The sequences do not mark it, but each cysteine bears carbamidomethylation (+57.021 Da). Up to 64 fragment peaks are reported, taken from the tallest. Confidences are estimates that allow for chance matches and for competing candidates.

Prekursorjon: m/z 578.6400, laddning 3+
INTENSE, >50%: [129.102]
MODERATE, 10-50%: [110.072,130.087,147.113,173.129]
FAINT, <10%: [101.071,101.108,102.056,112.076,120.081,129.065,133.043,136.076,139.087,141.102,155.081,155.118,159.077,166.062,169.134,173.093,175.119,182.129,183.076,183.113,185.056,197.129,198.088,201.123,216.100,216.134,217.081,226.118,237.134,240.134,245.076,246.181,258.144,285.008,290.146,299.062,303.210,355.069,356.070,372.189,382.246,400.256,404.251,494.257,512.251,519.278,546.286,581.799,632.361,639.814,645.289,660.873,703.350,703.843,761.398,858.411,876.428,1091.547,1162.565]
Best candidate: SLKAGNASKDEIDSAVK via the M+1 peak [70%]; else SLKAGN[+0.9840]ASKDEIDSAVK [15%]
The extra dalton could be deamidation or an isotope peak.
Protein: Tryptophan--tRNA ligase, cytoplasmic (WARS1, P23381)
Taxon: Homo sapiens
Interpreted peaks for the leading candidate: y1 = 147.113, y2 = 246.181, y4 = 404.251, y5 = 519.278, y6 = 632.361, y7 = 761.398, y8 = 876.428, y10 = 1091.547, y10++ = 546.286, y11++ = 581.799, b2 = 201.123, b4 = 400.256, y1-H2O = 129.102, y1-NH3 = 130.087, y8-H2O = 858.411, y9-NH3++ = 494.257, b2-H2O = 183.113, b4-H2O = 382.246, a2 = 173.129, SAV-H2O internal = 240.134, SAV internal = 258.144, immonium K = 101.108, immonium E = 102.056

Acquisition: Origin (species): Homo sapiens. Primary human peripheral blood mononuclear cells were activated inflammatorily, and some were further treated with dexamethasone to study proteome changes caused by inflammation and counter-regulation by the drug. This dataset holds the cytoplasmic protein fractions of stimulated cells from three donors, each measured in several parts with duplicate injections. Conditions of this sample: material: peripheral blood mononuclear cells; treatment: inflammatory stimulation; extract: cytoplasmic protein fraction; method: Q Exactive, shotgun LC-MS/MS. For digestion, trypsin was used. Fragmentation | HCD.